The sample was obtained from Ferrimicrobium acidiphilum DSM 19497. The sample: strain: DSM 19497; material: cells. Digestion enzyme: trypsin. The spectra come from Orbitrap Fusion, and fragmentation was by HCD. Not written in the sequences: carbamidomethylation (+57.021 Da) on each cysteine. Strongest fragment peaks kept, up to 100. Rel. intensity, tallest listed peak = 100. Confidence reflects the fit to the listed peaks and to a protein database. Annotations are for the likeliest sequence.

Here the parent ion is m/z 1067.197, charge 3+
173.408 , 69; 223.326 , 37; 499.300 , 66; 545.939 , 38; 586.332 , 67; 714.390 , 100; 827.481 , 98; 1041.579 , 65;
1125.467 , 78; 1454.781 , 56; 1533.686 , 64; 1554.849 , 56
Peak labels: 714.390 (y6) | 827.481 (y7) | 586.332 (y5) | 499.300 (y4) | 1041.579 (y9) | 1533.686 (b14) | 1454.781 (y13)
Best match: EAVEDAVQENYEGVIVENGLDVIQSPNLR (probable)
Modified residues: none
Molecular formula: C137H219N37O51
Matched intensity: 65%
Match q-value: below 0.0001
Species: Ferrimicrobium acidiphilum
Precursor neutral mass: 3198.569 Da
Order not fixed by the main ion series: E1-V14, I15-V16, E17-L20, D21-V22, P26-R29